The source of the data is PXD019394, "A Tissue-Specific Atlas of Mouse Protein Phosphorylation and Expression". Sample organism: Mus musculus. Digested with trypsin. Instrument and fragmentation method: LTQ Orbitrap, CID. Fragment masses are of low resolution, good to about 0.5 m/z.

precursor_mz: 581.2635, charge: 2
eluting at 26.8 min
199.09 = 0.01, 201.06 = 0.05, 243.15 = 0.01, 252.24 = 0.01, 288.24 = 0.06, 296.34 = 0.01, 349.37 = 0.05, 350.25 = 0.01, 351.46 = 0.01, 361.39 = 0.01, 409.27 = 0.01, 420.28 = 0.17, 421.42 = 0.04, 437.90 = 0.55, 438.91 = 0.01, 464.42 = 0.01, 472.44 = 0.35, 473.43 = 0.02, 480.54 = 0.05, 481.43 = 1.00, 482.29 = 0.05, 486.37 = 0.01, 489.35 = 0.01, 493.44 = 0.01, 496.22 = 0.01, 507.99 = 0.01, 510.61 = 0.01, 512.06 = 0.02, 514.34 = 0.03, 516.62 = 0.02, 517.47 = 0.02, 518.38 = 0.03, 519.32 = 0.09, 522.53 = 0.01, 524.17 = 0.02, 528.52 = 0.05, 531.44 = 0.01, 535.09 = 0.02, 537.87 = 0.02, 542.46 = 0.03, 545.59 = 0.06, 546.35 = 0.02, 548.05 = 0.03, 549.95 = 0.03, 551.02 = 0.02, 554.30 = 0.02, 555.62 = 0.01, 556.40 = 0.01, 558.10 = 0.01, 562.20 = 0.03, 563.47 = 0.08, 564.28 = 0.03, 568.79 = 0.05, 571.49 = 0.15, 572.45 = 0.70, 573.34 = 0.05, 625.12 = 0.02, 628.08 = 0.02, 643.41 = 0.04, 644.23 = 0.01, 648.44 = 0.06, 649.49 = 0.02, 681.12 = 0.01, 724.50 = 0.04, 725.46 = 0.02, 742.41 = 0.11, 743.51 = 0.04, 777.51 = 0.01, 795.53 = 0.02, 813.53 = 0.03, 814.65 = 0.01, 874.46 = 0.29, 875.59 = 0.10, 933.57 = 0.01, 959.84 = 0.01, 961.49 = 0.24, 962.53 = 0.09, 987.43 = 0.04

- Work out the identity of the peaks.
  [(201.06, "b2"), (288.24, "b3"), (349.37, "y2"), (350.25, "y2 isotope"), (420.28, "y3"), (421.42, "y3 isotope"), (437.90, "y7 2+"), (472.44, "y8-H2O 2+"), (481.43, "y8 2+"), (514.34, "b5"), (519.32, "y4"), (572.45, "prec-H2O 2+"), (643.41, "b6"), (644.23, "b6 isotope"), (648.44, "y5"), (649.49, "y5 isotope"), (724.50, "b7-H2O"), (725.46, "b7-H2O isotope"), (742.41, "b7"), (743.51, "b7 isotope"), (813.53, "b8"), (814.65, "b8 isotope"), (874.46, "y7"), (875.59, "y7 isotope"), (961.49, "y8"), (962.53, "y8 isotope"), (987.43, "b9")]

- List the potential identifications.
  {"AESPEEVAC[Propionamide]R": "fairly confident"}

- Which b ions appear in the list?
  b2, b3, b5, b6, b7, b8 and b9.

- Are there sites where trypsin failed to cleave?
  There are none.

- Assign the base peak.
  At m/z 481.43: y8 2+, corresponding to the last 8 residues (SPEEVACR), charge 2+.